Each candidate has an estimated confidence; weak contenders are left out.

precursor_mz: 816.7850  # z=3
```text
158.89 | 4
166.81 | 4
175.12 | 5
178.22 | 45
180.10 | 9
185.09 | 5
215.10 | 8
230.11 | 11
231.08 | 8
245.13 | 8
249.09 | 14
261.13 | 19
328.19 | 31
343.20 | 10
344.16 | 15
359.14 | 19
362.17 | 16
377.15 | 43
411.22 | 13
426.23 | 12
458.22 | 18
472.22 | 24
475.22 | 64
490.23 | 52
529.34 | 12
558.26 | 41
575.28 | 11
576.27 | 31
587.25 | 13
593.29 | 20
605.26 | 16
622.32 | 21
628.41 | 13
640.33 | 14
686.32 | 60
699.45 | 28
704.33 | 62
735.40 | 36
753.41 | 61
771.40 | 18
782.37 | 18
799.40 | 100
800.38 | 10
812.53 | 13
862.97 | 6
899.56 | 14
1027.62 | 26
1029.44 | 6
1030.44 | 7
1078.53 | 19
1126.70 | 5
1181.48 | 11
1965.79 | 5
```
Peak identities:
m/z 699.45: y7
m/z 1027.62: y11
m/z 1078.53: b11
m/z 899.56: y9
m/z 628.41: y6
m/z 812.53: y8
m/z 529.34: y5
m/z 1126.70: y12
m/z 175.12: y1
Rank 1: SSIPPMHSAGLPFVGASLAVALLGR
Match probability: 90%
Modifications: none | Elemental formula: C111H182N30O30S | Explained intensity: 12% | Bonds covered: 9 of 24 | Source protein: Phosphatidylserine decarboxylase proenzyme (psd, A0QQS6) | Position in protein: 20-44 | Organism: Mycolicibacterium smegmatis | Order not fixed by the main ion series: S1-L11, P12-F13, G15-A16, A21-G24

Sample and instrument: Source organism: Mycolicibacterium smegmatis. FLAG pull-downs were used to find interaction partners of the essential transcription factor CarD and of ApeB in Mycobacterium smegmatis. Eluates from CarD-FLAG, ApeB-FLAG and untagged wild-type strains were analysed at exponential and stationary growth phase, one run each. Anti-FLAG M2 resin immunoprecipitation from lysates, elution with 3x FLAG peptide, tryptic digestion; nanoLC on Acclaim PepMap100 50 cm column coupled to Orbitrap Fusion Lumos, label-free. Recorded for this sample: material: cells; genotype: ApeB-FLAG; treatment: anhydrotetracycline induction; dose: 10 ng/mL anhydrotetracycline; time: stationary phase (24 h); medium: Middlebrook 7H9 with 0.2% glycerol and 0.05% Tween 80; extract: anti-FLAG immunoprecipitation eluate. The protease used was trypsin. Instrument and fragmentation method: Orbitrap Fusion Lumos, HCD.